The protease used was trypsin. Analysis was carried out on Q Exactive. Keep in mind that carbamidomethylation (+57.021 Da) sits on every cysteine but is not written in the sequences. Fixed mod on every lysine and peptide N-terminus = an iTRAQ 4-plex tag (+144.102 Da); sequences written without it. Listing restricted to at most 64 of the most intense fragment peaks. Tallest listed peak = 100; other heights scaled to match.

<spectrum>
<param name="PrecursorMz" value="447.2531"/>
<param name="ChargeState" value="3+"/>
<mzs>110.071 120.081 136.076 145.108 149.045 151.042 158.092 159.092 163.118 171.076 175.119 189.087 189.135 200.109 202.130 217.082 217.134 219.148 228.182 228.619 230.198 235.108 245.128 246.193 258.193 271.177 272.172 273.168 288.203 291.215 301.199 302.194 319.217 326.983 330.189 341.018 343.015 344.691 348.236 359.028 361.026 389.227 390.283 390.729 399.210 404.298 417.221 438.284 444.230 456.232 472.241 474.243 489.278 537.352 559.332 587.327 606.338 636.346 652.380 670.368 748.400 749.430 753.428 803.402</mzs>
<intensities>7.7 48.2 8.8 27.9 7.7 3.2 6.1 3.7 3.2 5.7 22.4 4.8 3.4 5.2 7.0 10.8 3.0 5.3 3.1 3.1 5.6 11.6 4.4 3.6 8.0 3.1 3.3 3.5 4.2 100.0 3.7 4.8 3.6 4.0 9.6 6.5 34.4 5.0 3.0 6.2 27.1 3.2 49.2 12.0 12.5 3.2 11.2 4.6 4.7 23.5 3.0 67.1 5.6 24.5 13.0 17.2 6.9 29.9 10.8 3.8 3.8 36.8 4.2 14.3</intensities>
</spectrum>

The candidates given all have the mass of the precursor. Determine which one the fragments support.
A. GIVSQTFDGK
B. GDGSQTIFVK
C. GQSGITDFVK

C; GQSGITDFVK.

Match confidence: confident, 99%
Peak labels: y1 291.215 | b4 474.243 | y2 390.283 | imm F 120.081 | whole tag 145.108 | y3 537.352 | b4-H2O 456.232 | b5 587.327 | b7 803.402 | a5 559.332 | b3-H2O 399.210 | b3 417.221 | TD internal 217.082 | y4 652.380 | b2 330.189 | b1 202.130 | TD-CO internal 189.087 | a2 302.194 | y5 753.428 | b6-H2O 670.368 | a3 389.227